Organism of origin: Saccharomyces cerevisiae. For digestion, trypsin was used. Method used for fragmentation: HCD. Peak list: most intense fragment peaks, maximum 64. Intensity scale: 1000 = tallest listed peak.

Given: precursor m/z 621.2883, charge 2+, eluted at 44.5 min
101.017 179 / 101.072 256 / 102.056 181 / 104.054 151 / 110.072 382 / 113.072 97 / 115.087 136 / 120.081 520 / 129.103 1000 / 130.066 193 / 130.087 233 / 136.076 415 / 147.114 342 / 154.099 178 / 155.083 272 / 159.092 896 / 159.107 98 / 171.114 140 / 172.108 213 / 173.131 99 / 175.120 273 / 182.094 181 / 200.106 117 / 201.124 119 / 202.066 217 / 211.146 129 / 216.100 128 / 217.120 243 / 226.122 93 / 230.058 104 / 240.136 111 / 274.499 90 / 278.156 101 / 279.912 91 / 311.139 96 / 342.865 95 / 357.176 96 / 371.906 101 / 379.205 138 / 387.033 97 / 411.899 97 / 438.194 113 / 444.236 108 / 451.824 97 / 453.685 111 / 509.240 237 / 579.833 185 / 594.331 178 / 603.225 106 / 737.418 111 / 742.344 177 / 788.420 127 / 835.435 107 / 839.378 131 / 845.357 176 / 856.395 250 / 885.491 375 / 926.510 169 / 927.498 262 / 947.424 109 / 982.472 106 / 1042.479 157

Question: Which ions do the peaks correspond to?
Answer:
101.072: a1
104.054: imm(M)
120.081: imm(F)
129.103: y1-H2O
130.087: y1-NH3
147.114: y1
159.092: imm(W)
172.108: a2
182.094: b2-H2O
200.106: b2
278.156: y2
379.205: y3
742.344: y6
839.378: y7-NH3
845.357: b7-H2O
856.395: y7
1042.479: y8

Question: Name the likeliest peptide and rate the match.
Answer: QAWNTFDTMK
Assignment confidence: 0.99
Alternative assignments: none found